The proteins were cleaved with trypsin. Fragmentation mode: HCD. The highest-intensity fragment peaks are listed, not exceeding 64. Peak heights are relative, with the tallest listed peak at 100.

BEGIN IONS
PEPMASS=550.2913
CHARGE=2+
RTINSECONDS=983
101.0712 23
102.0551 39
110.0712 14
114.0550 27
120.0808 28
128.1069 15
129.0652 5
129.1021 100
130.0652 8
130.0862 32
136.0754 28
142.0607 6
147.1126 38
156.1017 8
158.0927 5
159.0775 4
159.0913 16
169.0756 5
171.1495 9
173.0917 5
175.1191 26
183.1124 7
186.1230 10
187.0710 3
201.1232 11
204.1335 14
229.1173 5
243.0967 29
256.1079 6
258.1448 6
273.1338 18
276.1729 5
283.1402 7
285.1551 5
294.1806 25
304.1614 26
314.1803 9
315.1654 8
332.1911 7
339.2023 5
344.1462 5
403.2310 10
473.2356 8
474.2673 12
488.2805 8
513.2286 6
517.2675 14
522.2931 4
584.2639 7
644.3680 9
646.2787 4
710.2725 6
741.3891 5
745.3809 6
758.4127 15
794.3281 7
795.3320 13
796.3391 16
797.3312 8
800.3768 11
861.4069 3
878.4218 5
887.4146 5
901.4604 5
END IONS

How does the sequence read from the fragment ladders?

The precursor, m/z 550.2913 with charge state 2+, has neutral mass 1098.568 Da.

y series | from C-terminus | start H2O + H+ (19.018):
y1 147.1126: +128.0948 = K
y2 204.1335: +57.0209 = G
y3 332.1911: +128.0576 = Q
y4 403.2310: +71.0399 = A
y5 474.2673: +71.0363 = A
y7 644.3680: +170.1007 = tentatively A + V, or G + L/I, order unknown
y8 758.4127: +114.0447 = N
Step from the final y ion to the whole peptide (MH+): 341.16 = residues left unassigned

With a proton (1.007) as the starting point, the b ladder from the N-terminus reads:
b1 114.0550: +113.0477 = A with the terminal +42.01
b2 243.0967: +129.0417 = E
b? 513.2286: +270.1319 = tentatively N + R, order unknown

b 243.0967 plus y 758.4127 differs from the neutral mass plus two protons by 99.07 = V
b 513.2286 plus y 644.3680 differs from the neutral mass plus two protons by 57.01 = G
b 513.2286 plus y 474.2673 differs from the neutral mass plus two protons by 113.09 = L/I

The sequence assigned to this spectrum is [Acetyl]-AEVNGLAAQGK, and its computed mass is 1098.567 Da. The steps do not tell L from I, so the letters chosen there are not shown by the ladders.

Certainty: high
Identified fragments: 101.0712 is Imm-Q | 102.0551 is Imm-E | 114.0550 is b1 | 129.1021 is y1-18 | 130.0862 is y1-17 | 147.1126 is y1 | 186.1230 is y2-18 | 204.1335 is y2 | 243.0967 is b2 | 285.1551 is NGL internal | 294.1806 is y6^2+ | 314.1803 is y7-17^2+ | 315.1654 is y3-17 | 332.1911 is y3 | 403.2310 is y4 | 474.2673 is y5 | 513.2286 is b5 | 644.3680 is y7 | 741.3891 is y8-17 | 758.4127 is y8